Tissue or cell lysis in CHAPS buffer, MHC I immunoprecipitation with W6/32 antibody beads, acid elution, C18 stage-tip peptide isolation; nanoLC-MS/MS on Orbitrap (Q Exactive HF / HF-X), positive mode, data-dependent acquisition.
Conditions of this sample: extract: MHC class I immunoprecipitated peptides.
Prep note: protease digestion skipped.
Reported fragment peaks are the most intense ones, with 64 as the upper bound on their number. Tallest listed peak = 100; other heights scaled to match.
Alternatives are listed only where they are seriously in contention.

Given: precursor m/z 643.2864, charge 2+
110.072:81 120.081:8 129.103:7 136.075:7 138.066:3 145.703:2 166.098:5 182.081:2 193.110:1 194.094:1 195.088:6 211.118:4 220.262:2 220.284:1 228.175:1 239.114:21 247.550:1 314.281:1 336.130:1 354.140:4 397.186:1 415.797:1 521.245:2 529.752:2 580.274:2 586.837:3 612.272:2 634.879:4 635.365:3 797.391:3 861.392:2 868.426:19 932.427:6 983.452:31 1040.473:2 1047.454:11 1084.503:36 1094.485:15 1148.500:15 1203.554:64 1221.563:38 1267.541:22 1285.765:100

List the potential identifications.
{"HTDATQRM(ox)FY": 0.99}

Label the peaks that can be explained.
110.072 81 imm H
120.081 8 imm F
129.103 7 ?
136.075 7 imm Y
138.066 3 ?
145.703 2 ?
166.098 5 ?
182.081 2 y1
193.110 1 ?
194.094 1 ?
195.088 6 ?
211.118 4 a2
220.262 2 ?
220.284 1 ?
228.175 1 ?
239.114 21 b2
247.550 1 ?
314.281 1 ?
336.130 1 b3-H2O
354.140 4 b3
397.186 1 b7-NH3 2+
415.797 1 ?
521.245 2 ?
529.752 2 ?
580.274 2 ?
586.837 3 ?
612.272 2 ?
634.879 4 ?
635.365 3 ?
797.391 3 y6-CH4SO
861.392 2 y6
868.426 19 y7-CH4SO
932.427 6 y7
983.452 31 y8-CH4SO
1040.473 2 ?
1047.454 11 y8
1084.503 36 y9-CH4SO
1094.485 15 ?
1148.500 15 y9
1203.554 64 ?
1221.563 38 ?
1267.541 22 ?
1285.765 100 ?